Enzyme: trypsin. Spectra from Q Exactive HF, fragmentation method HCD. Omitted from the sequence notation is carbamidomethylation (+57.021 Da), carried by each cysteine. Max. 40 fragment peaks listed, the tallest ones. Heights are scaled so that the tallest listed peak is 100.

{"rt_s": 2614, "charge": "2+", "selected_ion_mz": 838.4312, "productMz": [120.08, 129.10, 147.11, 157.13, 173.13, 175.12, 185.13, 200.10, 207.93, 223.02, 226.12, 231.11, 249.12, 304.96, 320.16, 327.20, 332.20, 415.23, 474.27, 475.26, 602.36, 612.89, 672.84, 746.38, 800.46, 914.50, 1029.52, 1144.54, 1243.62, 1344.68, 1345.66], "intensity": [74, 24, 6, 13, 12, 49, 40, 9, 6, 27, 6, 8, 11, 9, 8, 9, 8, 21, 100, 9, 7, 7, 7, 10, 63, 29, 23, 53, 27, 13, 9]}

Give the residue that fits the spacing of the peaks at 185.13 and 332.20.
Observed difference: 147.07. Matching residue: phenylalanine (F). Residue mass: 147.07.

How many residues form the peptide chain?
15 residues.

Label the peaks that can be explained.
y1 175.12
y4 474.27
y5 602.36
y7 800.46
y8 914.50
y9 1029.52
y10 1144.54
y11 1243.62
y12 1344.68
y12^2 672.84
y13^2 746.38
b2 185.13
b3 332.20
b4-H2O 415.23
a2 157.13
internal FT-H2O 231.11
internal FT 249.12
internal AFT 320.16
internal PTK 327.20
imm. F 120.08

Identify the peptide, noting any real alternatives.
1. LAFTVDDNPTKPTTR (prob. 99%)

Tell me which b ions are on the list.
b2 and b3.

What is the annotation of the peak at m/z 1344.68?
The peak at m/z 1344.68 is assigned to y12, which represents the last 12 residues (TVDDNPTKPTTR), charge 1+.

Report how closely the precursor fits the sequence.
Theoretical m/z 838.4361; mass error -5.9 ppm.

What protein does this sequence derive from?
WW domain-containing oxidoreductase (Wwox, Q91WL8), residues 90 to 104.